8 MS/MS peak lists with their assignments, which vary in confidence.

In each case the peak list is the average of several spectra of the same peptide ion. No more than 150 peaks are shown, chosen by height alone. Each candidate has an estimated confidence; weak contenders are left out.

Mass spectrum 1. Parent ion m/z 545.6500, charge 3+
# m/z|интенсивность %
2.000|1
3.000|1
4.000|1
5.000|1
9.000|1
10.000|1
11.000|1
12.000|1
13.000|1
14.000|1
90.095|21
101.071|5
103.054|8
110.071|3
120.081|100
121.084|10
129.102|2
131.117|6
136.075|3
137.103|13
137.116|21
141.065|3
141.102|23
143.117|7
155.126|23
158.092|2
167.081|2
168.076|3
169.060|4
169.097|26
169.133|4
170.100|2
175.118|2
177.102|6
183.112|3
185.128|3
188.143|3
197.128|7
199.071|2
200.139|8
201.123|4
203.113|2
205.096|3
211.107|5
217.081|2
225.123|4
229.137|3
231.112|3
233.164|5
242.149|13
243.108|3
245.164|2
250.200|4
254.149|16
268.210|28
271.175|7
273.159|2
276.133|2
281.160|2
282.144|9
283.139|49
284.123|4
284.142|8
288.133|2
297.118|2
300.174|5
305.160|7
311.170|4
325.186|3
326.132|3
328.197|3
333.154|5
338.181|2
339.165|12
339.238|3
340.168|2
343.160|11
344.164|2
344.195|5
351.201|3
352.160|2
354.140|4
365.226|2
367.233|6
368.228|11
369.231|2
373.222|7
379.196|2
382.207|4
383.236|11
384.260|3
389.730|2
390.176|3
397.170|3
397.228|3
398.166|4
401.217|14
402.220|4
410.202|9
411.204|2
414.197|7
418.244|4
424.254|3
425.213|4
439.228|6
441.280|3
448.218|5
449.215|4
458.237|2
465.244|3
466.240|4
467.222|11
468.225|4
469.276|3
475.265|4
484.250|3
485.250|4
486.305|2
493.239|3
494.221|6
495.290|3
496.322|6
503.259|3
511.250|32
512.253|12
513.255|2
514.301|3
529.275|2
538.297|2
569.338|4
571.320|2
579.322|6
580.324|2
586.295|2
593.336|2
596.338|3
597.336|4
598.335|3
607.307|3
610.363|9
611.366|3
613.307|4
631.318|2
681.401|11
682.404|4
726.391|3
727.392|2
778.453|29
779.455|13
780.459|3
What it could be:
1) IQGIGAGFIPANLDLK(+8), very strong, 99%
Formula: C69[13C]6H123N17[15N]2O21
Matched intensity: 51%
Source protein: Cysteine synthase A (cysK, P0ABK5)
Protein positions: 227-242
Peak identities: imm. Q at 101.071, imm. F at 120.081, imm. F isotope at 121.084, y1-H2O at 137.116, y1 at 155.126, b2-NH3 at 225.123, b2 at 242.149, y2-H2O at 250.200, y2 at 268.210, a3 at 271.175, internal AGF at 276.133, b3-H2O at 281.160, b3-NH3 at 282.144, internal PAN at 283.139, internal PAN isotope at 284.142, internal GAGF at 333.154, internal NLD at 343.160, internal NLD isotope at 344.164, y3-H2O at 365.226, y3 at 383.236, y7++ at 389.730, internal ANLD at 414.197, a5 at 441.280, b5 at 469.276, y4 at 496.322, internal PANLD at 511.250, internal PANLD isotope at 512.253, internal PANLD 2nd isotope at 513.255, a7 at 569.338, b7-H2O at 579.322, b7-H2O isotope at 580.324, y5-NH3 at 593.336, b7 at 597.336, y5 at 610.363, y5 isotope at 611.366, y6 at 681.401, y6 isotope at 682.404, b8-H2O at 726.391, b8-H2O isotope at 727.392, y7 at 778.453, y7 isotope at 779.455, y7 2nd isotope at 780.459

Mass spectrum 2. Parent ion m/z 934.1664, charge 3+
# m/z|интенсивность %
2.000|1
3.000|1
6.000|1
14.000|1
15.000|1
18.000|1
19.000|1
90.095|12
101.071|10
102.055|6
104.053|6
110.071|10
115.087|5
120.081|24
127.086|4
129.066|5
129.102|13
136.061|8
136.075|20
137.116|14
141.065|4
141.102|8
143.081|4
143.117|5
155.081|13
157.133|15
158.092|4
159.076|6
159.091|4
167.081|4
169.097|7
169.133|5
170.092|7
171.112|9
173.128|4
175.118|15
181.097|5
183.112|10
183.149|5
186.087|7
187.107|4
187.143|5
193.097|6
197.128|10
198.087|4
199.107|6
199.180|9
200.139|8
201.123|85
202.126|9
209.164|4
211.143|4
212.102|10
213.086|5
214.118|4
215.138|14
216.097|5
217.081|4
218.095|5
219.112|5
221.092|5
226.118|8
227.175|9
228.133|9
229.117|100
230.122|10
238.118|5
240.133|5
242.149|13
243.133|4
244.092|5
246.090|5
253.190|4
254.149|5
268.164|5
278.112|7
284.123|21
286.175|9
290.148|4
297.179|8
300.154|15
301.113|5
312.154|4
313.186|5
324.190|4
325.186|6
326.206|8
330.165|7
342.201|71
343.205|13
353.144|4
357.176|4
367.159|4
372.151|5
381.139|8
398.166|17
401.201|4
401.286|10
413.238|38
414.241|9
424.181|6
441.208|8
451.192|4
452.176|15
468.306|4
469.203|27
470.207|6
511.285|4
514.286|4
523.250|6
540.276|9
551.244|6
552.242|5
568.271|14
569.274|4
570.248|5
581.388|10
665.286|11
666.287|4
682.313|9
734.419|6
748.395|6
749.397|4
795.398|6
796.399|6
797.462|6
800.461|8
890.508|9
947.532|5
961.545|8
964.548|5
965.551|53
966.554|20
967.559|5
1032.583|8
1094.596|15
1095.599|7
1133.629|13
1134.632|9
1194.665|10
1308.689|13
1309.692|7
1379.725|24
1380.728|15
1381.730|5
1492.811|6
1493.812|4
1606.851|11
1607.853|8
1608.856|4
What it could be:
1) DLLAITPGENAVNIADVEPASELFK(+8)R(+10), strong, 90%
Formula: C111[13C]12H200N26[15N]6O41
Matched intensity: 61%
Source protein: Glutamate synthase [NADPH] large chain (gltB, P09831)
Protein positions: 832-857
Peak identities: imm. E at 102.055, imm. F at 120.081, internal PG-CO at 127.086, internal AS-H2O at 141.065, internal PA-CO at 141.102, internal AV-CO at 143.117, internal PG at 155.081, internal NA-CO at 158.092, internal AS at 159.076, internal PA at 169.097, internal AV at 171.112, internal TP-H2O at 181.097, internal NA at 186.087, internal IT-CO at 187.143, internal IT-H2O at 197.128, internal TP at 199.107, internal LL-CO at 199.180, internal NI-CO at 200.139, a2 at 201.123, a2 isotope at 202.126, internal VN at 214.118, internal IT at 215.138, internal EN-CO at 216.097, internal SE at 217.081, internal LL at 227.175, internal NI at 228.133, b2 at 229.117, b2 isotope at 230.122, internal EL at 243.133, internal EN at 244.092, internal AIT-H2O at 268.164, internal PGE at 284.123, internal AIT at 286.175, internal IAD at 300.154, internal GEN at 301.113, internal SEL-H2O at 312.154, b3-H2O at 324.190, internal SEL at 330.165, b3 at 342.201, b3 isotope at 343.205, internal GENA at 372.151, internal PGEN at 398.166, internal ASEL at 401.201, b4 at 413.238, b4 isotope at 414.241, y3 at 468.306, internal PGENA at 469.203, internal PGENA isotope at 470.207, internal PGENAV at 568.271, internal PGENAV isotope at 569.274, y4 at 581.388, y6 at 797.462, y8-H2O at 947.532, y8 at 965.551, y8 isotope at 966.554, y8 2nd isotope at 967.559, y9 at 1094.596, y9 isotope at 1095.599, y12 at 1379.725, y12 isotope at 1380.728, y12 2nd isotope at 1381.730, b15 at 1492.811, b15 isotope at 1493.812, y14 at 1606.851, y14 isotope at 1607.853, y14 2nd isotope at 1608.856

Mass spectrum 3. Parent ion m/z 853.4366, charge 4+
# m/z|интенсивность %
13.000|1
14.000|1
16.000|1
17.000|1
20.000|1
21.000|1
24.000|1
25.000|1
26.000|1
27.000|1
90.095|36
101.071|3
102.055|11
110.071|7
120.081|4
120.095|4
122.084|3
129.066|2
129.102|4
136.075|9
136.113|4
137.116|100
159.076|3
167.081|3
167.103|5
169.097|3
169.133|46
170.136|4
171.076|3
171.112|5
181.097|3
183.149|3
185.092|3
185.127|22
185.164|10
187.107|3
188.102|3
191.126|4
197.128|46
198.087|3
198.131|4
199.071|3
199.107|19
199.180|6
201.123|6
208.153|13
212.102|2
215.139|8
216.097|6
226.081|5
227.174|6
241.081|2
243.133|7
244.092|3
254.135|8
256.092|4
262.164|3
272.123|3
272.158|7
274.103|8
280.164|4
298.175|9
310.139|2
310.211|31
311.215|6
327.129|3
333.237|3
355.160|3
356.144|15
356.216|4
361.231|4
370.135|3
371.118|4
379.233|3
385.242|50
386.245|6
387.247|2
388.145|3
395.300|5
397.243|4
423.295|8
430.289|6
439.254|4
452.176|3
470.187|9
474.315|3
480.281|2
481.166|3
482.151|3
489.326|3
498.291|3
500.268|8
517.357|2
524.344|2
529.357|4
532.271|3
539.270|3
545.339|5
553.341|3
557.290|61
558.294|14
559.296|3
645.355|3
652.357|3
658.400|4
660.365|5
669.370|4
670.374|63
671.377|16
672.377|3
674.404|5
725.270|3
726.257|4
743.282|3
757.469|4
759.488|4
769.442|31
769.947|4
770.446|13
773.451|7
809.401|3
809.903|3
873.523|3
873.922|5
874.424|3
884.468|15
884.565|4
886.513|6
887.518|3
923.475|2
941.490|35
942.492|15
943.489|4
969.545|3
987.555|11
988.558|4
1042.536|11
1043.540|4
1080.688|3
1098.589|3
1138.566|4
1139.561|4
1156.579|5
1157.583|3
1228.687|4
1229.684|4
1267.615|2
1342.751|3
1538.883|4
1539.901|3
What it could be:
1) AKPVLLEPIM(ox)K(cm)VEVETPEENTGDVIGDLSR(cm), weak, 60%
2) something unlisted, weak, 40%
Peak identities: imm. E at 102.055, y1-NH3 at 216.097, b3-NH3 at 280.164, b4-NH3 at 379.233

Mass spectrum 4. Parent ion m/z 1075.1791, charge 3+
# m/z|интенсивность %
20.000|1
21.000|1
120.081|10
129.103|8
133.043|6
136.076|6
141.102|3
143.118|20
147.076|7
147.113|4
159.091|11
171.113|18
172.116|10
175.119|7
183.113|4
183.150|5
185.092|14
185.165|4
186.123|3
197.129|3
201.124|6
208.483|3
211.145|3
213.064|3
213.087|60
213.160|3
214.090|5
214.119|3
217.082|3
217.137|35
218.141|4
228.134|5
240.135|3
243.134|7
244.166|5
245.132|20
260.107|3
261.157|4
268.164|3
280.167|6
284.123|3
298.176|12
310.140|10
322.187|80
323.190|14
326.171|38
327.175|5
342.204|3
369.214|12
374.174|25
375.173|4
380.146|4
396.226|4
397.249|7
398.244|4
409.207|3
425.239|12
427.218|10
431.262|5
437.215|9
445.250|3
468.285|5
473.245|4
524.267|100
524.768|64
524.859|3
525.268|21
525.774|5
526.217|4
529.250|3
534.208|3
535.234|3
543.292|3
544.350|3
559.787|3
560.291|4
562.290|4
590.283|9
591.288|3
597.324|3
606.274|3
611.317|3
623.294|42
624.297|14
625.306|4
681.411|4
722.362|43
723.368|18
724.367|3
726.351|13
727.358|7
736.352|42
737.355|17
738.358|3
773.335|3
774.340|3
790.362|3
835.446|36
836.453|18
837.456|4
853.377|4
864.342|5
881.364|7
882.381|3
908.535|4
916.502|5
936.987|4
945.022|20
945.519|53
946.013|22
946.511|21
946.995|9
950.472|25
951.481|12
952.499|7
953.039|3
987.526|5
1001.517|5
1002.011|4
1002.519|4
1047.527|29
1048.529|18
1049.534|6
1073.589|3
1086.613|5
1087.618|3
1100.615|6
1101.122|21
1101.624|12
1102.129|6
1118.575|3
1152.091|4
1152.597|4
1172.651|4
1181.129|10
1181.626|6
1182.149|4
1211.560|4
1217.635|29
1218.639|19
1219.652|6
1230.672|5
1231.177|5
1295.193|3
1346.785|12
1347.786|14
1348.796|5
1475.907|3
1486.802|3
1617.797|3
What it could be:
1) MIEADM(ox)H(ox)IDAASGGFLAPFVAPDIVWDFR, strong, 85%
2) MIEADM(ox)HIDAASGGFLAP(ox)FVAPDIVWDFR, very weak, 5%
Localization is not certain.
Formula: C147H215N35O43S2
Matched intensity: 61%
Peak identities, assuming the first: imm. F at 120.081, internal VA-CO at 143.118, imm. W at 159.091, internal VA at 171.113, y1 at 175.119, internal PD-CO at 185.092, internal IV-CO at 185.165, internal PD at 213.087, internal IV at 213.160, internal PD isotope at 214.090, a2 at 217.137, a2 isotope at 218.141, internal IE at 243.134, b2 at 245.132, internal FL at 261.157, internal VAP at 268.164, internal APD at 284.123, y2 at 322.187, y2 isotope at 323.190, internal PDI at 326.171, internal PDI isotope at 327.175, b3 at 374.174, b3 isotope at 375.173, internal PDIV at 425.239, y3 at 437.215, y8++ at 524.267, y8++ isotope at 524.768, y8++ 2nd isotope at 525.268, y8++ 3rd isotope at 525.774, y9++ at 559.787, y9++ isotope at 560.291, y4-NH3 at 606.274, internal PDIVW at 611.317, y4 at 623.294, y4 isotope at 624.297, y4 2nd isotope at 625.306, y5 at 722.362, y5 isotope at 723.368, y5 2nd isotope at 724.367, internal PDIVWD at 726.351, internal PDIVWD isotope at 727.358, y6 at 835.446, y6 isotope at 836.453, y6 2nd isotope at 837.456, y7 at 950.472, y7 isotope at 951.481, y7 2nd isotope at 952.499, y8 at 1047.527, y8 isotope at 1048.529, y8 2nd isotope at 1049.534, y10 at 1217.635, y10 isotope at 1218.639, y10 2nd isotope at 1219.652

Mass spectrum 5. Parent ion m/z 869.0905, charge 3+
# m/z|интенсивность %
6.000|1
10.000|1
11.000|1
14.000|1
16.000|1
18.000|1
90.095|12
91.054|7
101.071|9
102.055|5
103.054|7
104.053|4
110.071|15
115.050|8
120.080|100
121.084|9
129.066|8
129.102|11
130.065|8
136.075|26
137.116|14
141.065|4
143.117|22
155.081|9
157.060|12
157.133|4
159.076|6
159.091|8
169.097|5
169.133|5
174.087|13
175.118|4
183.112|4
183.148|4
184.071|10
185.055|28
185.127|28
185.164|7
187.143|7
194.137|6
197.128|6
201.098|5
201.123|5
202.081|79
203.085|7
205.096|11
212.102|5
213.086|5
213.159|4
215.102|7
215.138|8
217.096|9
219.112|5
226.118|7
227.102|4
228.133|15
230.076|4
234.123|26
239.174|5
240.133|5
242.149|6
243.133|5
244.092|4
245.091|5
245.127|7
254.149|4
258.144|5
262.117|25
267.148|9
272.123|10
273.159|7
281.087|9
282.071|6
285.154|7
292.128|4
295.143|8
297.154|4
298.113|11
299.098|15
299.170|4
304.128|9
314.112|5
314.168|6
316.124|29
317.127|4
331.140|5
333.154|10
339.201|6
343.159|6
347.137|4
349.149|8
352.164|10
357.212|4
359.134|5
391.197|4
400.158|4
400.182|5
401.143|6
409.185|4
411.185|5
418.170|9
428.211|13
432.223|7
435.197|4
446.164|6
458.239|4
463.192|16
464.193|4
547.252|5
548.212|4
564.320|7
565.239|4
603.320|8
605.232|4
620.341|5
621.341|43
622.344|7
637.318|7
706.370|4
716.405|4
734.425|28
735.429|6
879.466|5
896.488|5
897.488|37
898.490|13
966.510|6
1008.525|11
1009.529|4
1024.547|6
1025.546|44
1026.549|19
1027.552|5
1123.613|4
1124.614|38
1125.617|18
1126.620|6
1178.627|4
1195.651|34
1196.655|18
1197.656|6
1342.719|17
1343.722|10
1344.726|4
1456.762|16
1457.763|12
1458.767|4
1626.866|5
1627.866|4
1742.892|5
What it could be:
1) NSNFFGLVDGLNFAVQ(deam)YLGK(deam)NER(cit), very weak, 20%
2) NSNFFGLVDGLNFAVQYLGK(deam)N(deam)ER(cit), very weak, 20%
3) NSNFFGLVDGLN(deam)FAVQYLGK(deam)NER(cit), very weak, 20%
4) something unlisted, weak, 40%
Localization is not certain.
Peak identities, assuming the first: imm. E at 102.055, imm. F at 120.080, imm. F isotope at 121.084, imm. Y at 136.075, y1-NH3 at 159.076, a2 at 174.087, b2-H2O at 184.071, b2-NH3 at 185.055, y3-H2O++ at 201.098, b2 at 202.081, b2 isotope at 203.085, internal VDG at 272.123, internal GLN at 285.154, b3-H2O at 298.113, b3-NH3 at 299.098, b3 at 316.124, b3 isotope at 317.127, internal SNF-H2O at 331.140, internal NFA at 333.154, internal SNF at 349.149, internal FFG at 352.164, internal DGLN at 400.182, internal NFF at 409.185, y7-H2O++ at 432.223, a4 at 435.197, b4-NH3 at 446.164, b4 at 463.192, b4 isotope at 464.193, b8 at 879.466

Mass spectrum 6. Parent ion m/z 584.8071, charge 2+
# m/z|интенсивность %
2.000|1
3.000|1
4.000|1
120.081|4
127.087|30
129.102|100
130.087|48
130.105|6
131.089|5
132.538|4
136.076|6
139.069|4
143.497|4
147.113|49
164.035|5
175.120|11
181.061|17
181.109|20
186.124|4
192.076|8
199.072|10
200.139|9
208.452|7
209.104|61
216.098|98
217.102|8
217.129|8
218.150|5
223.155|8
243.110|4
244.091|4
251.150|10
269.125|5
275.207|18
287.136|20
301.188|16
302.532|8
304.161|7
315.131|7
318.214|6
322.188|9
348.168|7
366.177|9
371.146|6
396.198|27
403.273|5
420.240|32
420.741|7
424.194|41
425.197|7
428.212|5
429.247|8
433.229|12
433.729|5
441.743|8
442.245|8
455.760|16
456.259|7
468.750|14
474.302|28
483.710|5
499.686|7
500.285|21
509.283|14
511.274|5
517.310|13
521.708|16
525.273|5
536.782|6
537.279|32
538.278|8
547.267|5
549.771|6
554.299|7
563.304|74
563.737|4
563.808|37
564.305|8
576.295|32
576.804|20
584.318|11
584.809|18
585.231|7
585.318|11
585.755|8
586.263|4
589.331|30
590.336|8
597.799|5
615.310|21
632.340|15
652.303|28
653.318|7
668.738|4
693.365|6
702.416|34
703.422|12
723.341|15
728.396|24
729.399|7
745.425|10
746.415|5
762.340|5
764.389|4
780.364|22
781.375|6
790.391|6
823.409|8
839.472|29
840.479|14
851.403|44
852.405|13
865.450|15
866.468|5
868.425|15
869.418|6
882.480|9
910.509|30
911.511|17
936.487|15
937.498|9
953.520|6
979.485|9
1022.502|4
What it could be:
1) SQAHLDAGAK(carb)K, very strong, 99%
Formula: C48H81N17O17
Matched intensity: 59%
Peak identities: y1-H2O at 129.102, y1-NH3 at 130.087, y1-H2O isotope at 130.105, y1-NH3 isotope at 131.089, y1 at 147.113, internal AH-CO at 181.109, b2-NH3 at 199.072, internal AH at 209.104, b2 at 216.098, b2 isotope at 217.102, internal HL-CO at 223.155, internal DAG at 244.091, internal HL at 251.150, b3-H2O at 269.125, b3 at 287.136, y2-NH3 at 301.188, internal DAGA at 315.131, y2 at 318.214, internal AHL at 322.188, internal HLD at 366.177, a4 at 396.198, b4 at 424.194, b4 isotope at 425.197, y4-NH3 at 429.247, y8-NH3++ at 433.229, y8-NH3++ isotope at 433.729, y8++ at 441.743, y8++ isotope at 442.245, y9-NH3++ at 468.750, y5-NH3 at 500.285, a5 at 509.283, y5 at 517.310, b5 at 537.279, b5 isotope at 538.278, parent-NH3++ at 576.295, parent-NH3++ isotope at 576.804, parent++ at 584.809, parent++ isotope at 585.318, y6-NH3 at 615.310, y6 at 632.340, b6 at 652.303, b7 at 723.341, y7-NH3 at 728.396, y7-NH3 isotope at 729.399, y7 at 745.425, b8 at 780.364, b8 isotope at 781.375, a9 at 823.409, b9 at 851.403, b9 isotope at 852.405, y8-NH3 at 865.450, y8-NH3 isotope at 866.468, y8 at 882.480, y9-NH3 at 936.487, y9-NH3 isotope at 937.498, y9 at 953.520, b10 at 1022.502

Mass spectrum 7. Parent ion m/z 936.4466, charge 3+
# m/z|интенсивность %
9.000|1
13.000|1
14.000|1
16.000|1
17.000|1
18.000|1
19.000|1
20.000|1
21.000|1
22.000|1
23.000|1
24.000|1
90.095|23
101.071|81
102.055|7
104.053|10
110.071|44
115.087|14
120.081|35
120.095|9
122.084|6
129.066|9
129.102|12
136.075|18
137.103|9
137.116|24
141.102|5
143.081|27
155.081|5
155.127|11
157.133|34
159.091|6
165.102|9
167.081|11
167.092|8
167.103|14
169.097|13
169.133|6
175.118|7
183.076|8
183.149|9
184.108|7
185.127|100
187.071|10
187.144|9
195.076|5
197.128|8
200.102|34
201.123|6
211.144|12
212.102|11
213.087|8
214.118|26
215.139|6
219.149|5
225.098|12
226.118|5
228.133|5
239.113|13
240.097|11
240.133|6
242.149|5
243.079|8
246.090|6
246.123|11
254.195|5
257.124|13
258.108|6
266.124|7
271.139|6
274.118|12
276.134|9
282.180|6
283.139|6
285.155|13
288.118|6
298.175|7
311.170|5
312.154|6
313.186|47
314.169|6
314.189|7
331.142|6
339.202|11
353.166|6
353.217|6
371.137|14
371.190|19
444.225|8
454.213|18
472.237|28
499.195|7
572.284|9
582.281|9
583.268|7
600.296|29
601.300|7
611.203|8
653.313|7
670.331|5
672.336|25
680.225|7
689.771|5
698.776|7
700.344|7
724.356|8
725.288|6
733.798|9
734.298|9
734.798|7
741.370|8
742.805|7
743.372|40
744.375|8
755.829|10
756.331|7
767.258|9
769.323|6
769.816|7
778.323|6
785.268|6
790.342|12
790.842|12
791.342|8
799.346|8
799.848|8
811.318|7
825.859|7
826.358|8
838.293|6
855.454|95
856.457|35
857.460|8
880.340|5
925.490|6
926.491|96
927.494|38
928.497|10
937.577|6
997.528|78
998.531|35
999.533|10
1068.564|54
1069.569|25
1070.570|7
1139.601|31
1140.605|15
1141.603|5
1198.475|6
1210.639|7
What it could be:
1) LAQMQQLSHQDDDSAAAAALAAQTGER(+10), very strong, 99%
Formula: C107[13C]6H185N33[15N]4O44S
Matched intensity: 63%
Source protein: Protein translocase subunit SecA (secA, P10408)
Protein positions: 851-877
Peak identities: imm. Q at 101.071, imm. E at 102.055, imm. M at 104.053, imm. H at 110.071, internal AA-CO at 115.087, internal AA at 143.081, a2 at 157.133, b2 at 185.127, internal GE at 187.071, internal AQ at 200.102, internal LS at 201.123, internal AAA at 214.118, internal SH at 225.098, internal QL at 242.149, internal QQ at 257.124, internal HQ at 266.124, internal AAQ at 271.139, internal AAAA at 285.155, internal TGE at 288.118, b3 at 313.186, y2 at 314.169, b3 isotope at 314.189, internal AQM at 331.142, y3 at 371.190, b4 at 444.225, y4 at 472.237, b5 at 572.284, y5-H2O at 582.281, y5-NH3 at 583.268, y5 at 600.296, y5 isotope at 601.300, b6 at 700.344, y7-H2O at 724.356, b13++ at 755.829, b13++ isotope at 756.331, b14-H2O++ at 790.342, b14-H2O++ isotope at 790.842, b14-H2O++ 2nd isotope at 791.342, b14++ at 799.346, b14++ isotope at 799.848, b15-H2O++ at 825.859, b15-NH3++ at 826.358, y8 at 855.454, y8 isotope at 856.457, y8 2nd isotope at 857.460, y9 at 926.491, y9 isotope at 927.494, y9 2nd isotope at 928.497, y10 at 997.528, y10 isotope at 998.531, y10 2nd isotope at 999.533, y11 at 1068.564, y11 isotope at 1069.569, y11 2nd isotope at 1070.570, y12 at 1139.601, y12 isotope at 1140.605, y12 2nd isotope at 1141.603, y13 at 1210.639

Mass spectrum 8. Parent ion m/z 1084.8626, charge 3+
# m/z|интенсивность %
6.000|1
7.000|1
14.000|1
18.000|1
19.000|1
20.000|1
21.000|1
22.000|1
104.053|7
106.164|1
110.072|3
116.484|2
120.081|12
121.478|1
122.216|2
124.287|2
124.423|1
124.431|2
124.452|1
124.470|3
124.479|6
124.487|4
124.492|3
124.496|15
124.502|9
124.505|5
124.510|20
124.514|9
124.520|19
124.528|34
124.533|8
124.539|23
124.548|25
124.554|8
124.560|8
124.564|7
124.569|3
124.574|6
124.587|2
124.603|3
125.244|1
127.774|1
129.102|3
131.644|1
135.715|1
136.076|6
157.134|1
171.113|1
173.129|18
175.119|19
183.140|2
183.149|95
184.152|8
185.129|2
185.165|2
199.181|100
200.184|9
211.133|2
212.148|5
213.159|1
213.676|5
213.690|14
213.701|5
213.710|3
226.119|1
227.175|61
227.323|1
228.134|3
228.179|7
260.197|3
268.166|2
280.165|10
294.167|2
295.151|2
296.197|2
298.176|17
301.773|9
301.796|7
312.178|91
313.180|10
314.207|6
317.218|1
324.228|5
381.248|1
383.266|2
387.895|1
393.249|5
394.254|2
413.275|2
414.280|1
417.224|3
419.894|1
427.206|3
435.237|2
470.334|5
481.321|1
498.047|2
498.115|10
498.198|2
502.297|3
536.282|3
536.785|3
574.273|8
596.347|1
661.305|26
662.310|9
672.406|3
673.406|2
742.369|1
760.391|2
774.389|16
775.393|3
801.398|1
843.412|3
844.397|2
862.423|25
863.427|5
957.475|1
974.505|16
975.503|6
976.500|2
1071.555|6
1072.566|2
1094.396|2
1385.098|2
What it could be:
1) S(ph)AMEPVWNGKEFVPRLM(ox)LPISLSFDHR, weak, 50%
2) S(ph)AM(ox)EPVWNGKEFVPRLMLPISLSFDHR, very weak, 30%
3) S(ph)AMEPVW(ox)NGKEFVPRLMLPISLSFDHR, very weak, 10%
Localization is not certain.
Source protein: Dihydrolipoyllysine-residue acetyltransferase component of pyruvate dehydrogenase complex (aceF, P06959)
Protein positions: 578-604
Peak identities, assuming the first: imm. M at 104.053, imm. H at 110.072, imm. F at 120.081, y1 at 175.119, internal PIS-H2O at 280.165, y2-H2O at 294.167, y2-NH3 at 295.151, internal ISL-H2O at 296.197, internal PIS at 298.176, y2 at 312.178, y2 isotope at 313.180, internal ISL at 314.207, internal LPI at 324.228, internal RLM(ox) at 417.224, y3 at 427.206, b5-H3PO4 at 498.198, y9++ at 536.282, y9++ isotope at 536.785, y4 at 574.273, y5 at 661.305, y5 isotope at 662.310, y6 at 774.389, y6 isotope at 775.393, y7-H2O at 843.412, y7-NH3 at 844.397, y8-NH3 at 957.475, y8 at 974.505, y8 isotope at 975.503, y8 2nd isotope at 976.500, y9 at 1071.555, y9 isotope at 1072.566

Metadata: Species sampled: Escherichia coli. Fragmentation technique: HCD.